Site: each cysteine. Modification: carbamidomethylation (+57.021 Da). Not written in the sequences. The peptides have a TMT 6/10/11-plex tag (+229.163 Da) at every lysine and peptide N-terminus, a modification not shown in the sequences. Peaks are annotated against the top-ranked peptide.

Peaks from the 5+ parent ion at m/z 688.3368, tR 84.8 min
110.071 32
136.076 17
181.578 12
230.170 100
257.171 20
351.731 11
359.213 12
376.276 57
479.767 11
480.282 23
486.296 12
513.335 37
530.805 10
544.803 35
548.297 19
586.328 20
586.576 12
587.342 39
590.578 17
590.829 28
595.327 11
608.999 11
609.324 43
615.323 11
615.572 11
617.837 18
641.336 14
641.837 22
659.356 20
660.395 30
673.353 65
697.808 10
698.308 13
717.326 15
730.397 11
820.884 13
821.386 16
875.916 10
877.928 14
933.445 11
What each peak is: immonium H at 110.07, tag ion at 230.17, b2(2+) at 351.73, y1 at 376.28, y7-H3PO4(2+) at 479.77, b4(2+) at 480.28, b5(2+) at 544.80, y8-H3PO4(2+) at 548.30, b6(2+) at 609.32, y9-H3PO4(2+) at 641.34, b7(2+) at 673.35, y12-H3PO4(2+) at 820.88, y12-H3PO4(2+) isotope at 821.39
Assignment: KDEQEEQIQLDEDWHS[Phospho]DRGANK
P(correct): 90%
Lower-ranked matches: none found
Mods: phosphorylation on S16 | Calculated mass: 3436.6505 Da | Mass error: -0.8 ppm | Explained intensity: 49% | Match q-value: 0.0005 | Protein match: C2 domain-containing protein (PF3D7_0208100.1, O96168) | Residues: 724-745

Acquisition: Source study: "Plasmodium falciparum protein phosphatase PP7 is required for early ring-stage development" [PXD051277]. Sample: Plasmodium falciparum 3D7. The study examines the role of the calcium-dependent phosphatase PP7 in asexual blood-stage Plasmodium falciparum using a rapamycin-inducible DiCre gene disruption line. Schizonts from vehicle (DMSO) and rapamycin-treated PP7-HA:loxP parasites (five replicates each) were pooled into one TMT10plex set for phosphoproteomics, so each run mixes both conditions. Sample conditions: strain: 3D7 DiCre PP7-HA:loxP; material: schizonts (saponin-lysed parasite pellet); medium: RPMI 1640 with Albumax II in human erythrocytes; extract: SMOAC phosphopeptide enrichment, basic reversed-phase fractionation; tmt channels: vehicle (DMSO) vs rapamycin-induced PP7 disruption, 5 each; fraction: fraction 4. The peptides result from digestion with trypsin. Note that the data were acquired on Orbitrap Eclipse with HCD fragmentation.